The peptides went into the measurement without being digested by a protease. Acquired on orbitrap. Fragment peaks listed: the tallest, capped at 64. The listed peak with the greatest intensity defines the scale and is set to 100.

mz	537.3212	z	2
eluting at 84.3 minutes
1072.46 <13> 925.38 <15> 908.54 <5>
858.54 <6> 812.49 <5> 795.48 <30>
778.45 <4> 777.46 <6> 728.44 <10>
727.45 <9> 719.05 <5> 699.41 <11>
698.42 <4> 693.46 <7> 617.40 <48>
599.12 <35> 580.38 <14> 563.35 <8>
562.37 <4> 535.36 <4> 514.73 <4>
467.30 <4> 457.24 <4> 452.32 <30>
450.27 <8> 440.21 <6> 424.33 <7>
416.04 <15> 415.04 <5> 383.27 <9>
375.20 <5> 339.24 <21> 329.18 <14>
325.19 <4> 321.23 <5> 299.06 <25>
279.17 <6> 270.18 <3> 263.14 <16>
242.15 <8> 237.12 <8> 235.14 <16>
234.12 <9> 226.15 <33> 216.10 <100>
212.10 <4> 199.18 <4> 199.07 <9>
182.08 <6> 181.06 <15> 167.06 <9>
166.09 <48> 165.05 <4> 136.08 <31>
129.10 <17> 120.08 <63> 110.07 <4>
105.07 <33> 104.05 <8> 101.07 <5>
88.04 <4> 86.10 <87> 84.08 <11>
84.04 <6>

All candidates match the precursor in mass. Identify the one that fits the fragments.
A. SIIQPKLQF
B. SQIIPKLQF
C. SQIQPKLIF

Candidate C. Number of matched b and y ions: 2 for A, 5 for B and 8 for C.

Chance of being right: 99%
Interpreted peaks:
| m/z | ion |
|---|---|
| 84.04 | Imm-Q-NH3 |
| 84.08 | Imm-K-NH3 |
| 86.10 | Imm-L/I |
| 101.07 | Imm-Q |
| 120.08 | Imm-F |
| 166.09 | y1+ |
| 199.07 | b2-NH3+ |
| 216.10 | b2+ |
| 226.15 | int PK |
| 242.15 | int QI |
| 279.17 | y2+ |
| 329.18 | b3+ |
| 339.24 | int PKL |
| 440.21 | b4-NH3+ |
| 452.32 | int PKLI |
| 457.24 | b4+ |
| 467.30 | int IQPK |
| 617.40 | y5+ |
| 728.44 | y6-NH3+ |
| 777.46 | b7-H2O+ |
| 795.48 | b7+ |
| 858.54 | y7+ |